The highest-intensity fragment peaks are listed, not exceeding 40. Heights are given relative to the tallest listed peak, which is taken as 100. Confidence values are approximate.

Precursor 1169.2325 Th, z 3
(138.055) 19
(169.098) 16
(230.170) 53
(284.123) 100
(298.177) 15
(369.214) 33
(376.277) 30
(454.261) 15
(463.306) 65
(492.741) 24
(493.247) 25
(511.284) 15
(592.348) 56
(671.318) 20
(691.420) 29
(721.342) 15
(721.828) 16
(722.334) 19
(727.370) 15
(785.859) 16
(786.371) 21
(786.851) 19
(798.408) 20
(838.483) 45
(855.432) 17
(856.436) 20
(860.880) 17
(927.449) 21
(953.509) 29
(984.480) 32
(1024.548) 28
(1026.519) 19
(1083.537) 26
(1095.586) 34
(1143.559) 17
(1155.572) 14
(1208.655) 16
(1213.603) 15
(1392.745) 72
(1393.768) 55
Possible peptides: {"[TMT6plex]-SH[Carbamidomethyl]C[Carbamidomethyl]IAEVENDEM[Oxidation]PADLPSLAADFVESK[TMT6plex]": "30%", "[TMT6plex]-SHC[Carbamidomethyl]IAE[Carbamidomethyl]VENDEM[Oxidation]PADLPSLAADFVESK[TMT6plex]": "15%", "[TMT6plex]-SHC[Carbamidomethyl]IAEVEND[Carbamidomethyl]EM[Oxidation]PADLPSLAADFVESK[TMT6plex]": "10%", "[TMT6plex]-SH[Carbamidomethyl]C[Carbamidomethyl]IAEVENDEMP[Oxidation]ADLPSLAADFVESK[TMT6plex]": "10%", "another sequence or form": "35%"}
Assignments for the first candidate:
(138.055) 19 "n/a"
(169.098) 16 "internal PA"
(230.170) 53 "tag ion"
(284.123) 100 "internal PAD"
(298.177) 15 "internal LPS"
(369.214) 33 "internal PSLA"
(376.277) 30 "y1+"
(454.261) 15 "n/a"
(463.306) 65 "y2+"
(492.741) 24 "b6++"
(493.247) 25 "b6++ isotope"
(511.284) 15 "b2+"
(592.348) 56 "y3+"
(671.318) 20 "b3+"
(691.420) 29 "y4+"
(721.342) 15 "b10++"
(721.828) 16 "n/a"
(722.334) 19 "n/a"
(727.370) 15 "n/a"
(785.859) 16 "b11++"
(786.371) 21 "n/a"
(786.851) 19 "n/a"
(798.408) 20 "n/a"
(838.483) 45 "y5+"
(855.432) 17 "b5+"
(856.436) 20 "n/a"
(860.880) 17 "n/a"
(927.449) 21 "n/a"
(953.509) 29 "y6+"
(984.480) 32 "b6+"
(1024.548) 28 "y7+"
(1026.519) 19 "n/a"
(1083.537) 26 "b7+"
(1095.586) 34 "y8+"
(1143.559) 17 "n/a"
(1155.572) 14 "n/a"
(1208.655) 16 "y9+"
(1213.603) 15 "n/a"
(1392.745) 72 "y11+"
(1393.768) 55 "n/a"

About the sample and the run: Species: Homo sapiens. Sample conditions: material: vitreous humor. Peptides were generated by digestion with trypsin. Mass spectrometer Orbitrap Exploris 480, fragmentation HCD.